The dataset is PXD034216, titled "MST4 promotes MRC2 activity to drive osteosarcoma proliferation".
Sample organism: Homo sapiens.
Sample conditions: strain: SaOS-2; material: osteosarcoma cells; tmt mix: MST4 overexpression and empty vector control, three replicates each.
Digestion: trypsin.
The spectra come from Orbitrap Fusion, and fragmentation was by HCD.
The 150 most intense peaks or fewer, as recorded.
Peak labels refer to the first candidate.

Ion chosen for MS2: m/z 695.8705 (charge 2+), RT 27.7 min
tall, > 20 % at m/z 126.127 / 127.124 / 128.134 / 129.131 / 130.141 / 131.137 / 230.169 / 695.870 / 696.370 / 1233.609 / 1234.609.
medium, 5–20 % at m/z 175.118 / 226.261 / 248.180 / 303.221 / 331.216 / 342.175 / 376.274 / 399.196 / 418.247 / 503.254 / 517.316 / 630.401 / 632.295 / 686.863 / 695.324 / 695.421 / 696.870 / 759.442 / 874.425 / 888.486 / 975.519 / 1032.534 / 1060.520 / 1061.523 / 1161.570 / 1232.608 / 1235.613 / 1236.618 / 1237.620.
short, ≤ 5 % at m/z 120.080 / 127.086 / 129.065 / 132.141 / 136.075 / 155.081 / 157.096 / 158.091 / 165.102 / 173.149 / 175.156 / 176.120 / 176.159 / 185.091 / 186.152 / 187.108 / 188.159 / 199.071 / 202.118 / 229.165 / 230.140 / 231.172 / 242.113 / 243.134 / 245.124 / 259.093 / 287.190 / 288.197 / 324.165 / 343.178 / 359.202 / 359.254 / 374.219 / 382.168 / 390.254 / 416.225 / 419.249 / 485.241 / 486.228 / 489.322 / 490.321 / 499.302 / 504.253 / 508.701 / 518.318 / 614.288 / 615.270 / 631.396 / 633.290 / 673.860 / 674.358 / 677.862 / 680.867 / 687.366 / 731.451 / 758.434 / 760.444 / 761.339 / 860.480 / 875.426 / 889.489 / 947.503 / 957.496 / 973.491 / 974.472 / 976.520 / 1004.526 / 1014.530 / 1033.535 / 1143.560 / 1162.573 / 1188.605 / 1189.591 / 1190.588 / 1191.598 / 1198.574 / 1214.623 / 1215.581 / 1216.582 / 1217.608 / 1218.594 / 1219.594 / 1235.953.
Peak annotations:
- y1 +R, 175.12
- y3 +PS, 359.20
- y4 +G, 416.23
- y5 +S, 503.25
- y6 +E, 632.30
- y7 +E, 761.34
- y8 +L, 874.43
- y9 +V, 973.49
- y10 +S, 1060.52
- b1 +[TMT6plex]-T, 331.22
- b2 +S, 418.25
- b3 +V, 517.32
- b4 +L, 630.40
- b5 +E, 759.44
- b6 +E, 888.49
- b7 +S, 975.52
- b8 +G, 1032.53
- y1-NH3, 158.09
- y2-NH3, 245.12
- y3-NH3, 342.18
- y4-NH3, 399.20
- y5-H2O, 485.24
- y5-NH3, 486.23
- y6-H2O, 614.29
- y6-NH3, 615.27
- b3-H2O, 499.30
- b7-H2O, 957.50
- b8-H2O, 1014.53
- a1, 303.22
- a2, 390.25
- a3, 489.32
- a5, 731.45
- precursor-H2O^2, 686.86
- precursor^2, 695.87
- internal GP-CO, 127.09
- internal GP, 155.08
- internal PS-CO, 157.10
- internal PS, 185.09
- internal SV, 187.11
- internal SGP, 242.11
- internal LE, 243.13
- internal EE, 259.09
- tag ion, 230.17
- reporter, 126.13
- reporter, 127.12
- reporter, 128.13
- reporter, 129.13
- reporter, 130.14
- reporter, 131.14
- reporter M+1, 132.14
- y1 M+1, 176.12
- tag ion M+1, 231.17
- y3-NH3 M+1, 343.18
- b2 M+1, 419.25
- a3 M+1, 490.32
- y5 M+1, 504.25
- b3 M+1, 518.32
- precursor-H2O^2 M+1, 687.37
- precursor^2 M+1, 696.37
- precursor^2 M+2, 696.87
- b5 M+1, 760.44
- y8 M+1, 875.43
- b6 M+1, 889.49
- b7 M+1, 976.52
- b8 M+1, 1033.54
- y10 M+1, 1061.52
Leading candidate: [TMT6plex]-TSVLEESGPSR - confident, 99%
Chemical formula: C55[13C]4H100N15[15N]O22; Precursor mass error: -2.7 ppm; Matched intensity: 74%; Cleavages seen: 9 of 10; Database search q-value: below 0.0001; Organism: Homo sapiens